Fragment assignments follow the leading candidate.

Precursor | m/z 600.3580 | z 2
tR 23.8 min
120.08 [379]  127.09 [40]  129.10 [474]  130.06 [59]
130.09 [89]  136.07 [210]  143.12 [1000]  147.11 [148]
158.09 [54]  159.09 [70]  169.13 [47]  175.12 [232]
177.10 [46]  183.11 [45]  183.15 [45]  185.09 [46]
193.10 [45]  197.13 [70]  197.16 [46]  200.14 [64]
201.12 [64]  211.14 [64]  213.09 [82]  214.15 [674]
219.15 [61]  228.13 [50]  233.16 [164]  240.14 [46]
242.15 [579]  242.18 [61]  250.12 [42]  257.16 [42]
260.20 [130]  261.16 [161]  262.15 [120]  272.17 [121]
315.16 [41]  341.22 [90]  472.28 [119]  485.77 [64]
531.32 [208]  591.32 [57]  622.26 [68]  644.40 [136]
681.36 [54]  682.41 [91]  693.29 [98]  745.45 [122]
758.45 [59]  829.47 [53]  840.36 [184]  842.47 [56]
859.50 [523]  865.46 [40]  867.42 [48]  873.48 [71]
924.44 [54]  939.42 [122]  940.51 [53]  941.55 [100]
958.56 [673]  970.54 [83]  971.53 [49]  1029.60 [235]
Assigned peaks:
143.12  a1+
214.15  a2+
958.56  y9+
242.15  b2+
859.50  y8+
1029.60  y10+
175.12  y1+
531.32  y5+
644.40  y6+
745.45  y7+
941.55  y9-NH3+
341.22  b3+
201.12  int(SL)
842.47  y8-NH3+
158.09  y1-NH3+
183.11  int(SL-H2O)
257.16  y2-NH3+
315.16  int(VNT)
Assignment: [+57.0215]-LAVNTIGSLVR
How sure: 80%
Observed mass: 1198.701 Da

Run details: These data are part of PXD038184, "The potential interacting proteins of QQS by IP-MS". Sample: Arabidopsis thaliana. The study looks for proteins that interact with QQS during Arabidopsis pollen development. Anther proteins from wild type and from plants overexpressing tagged QQS (35S:QQS-Flag or 35S:QQS-GFP) at flower stages 12-15 were immunoprecipitated with anti-Flag or GFP-Trap beads and analysed by mass spectrometry. Conditions of this sample: material: anthers; time: flower stage 12-15; extract: immunoprecipitate. Proteins were digested with trypsin. Acquisition: HCD on LTQ.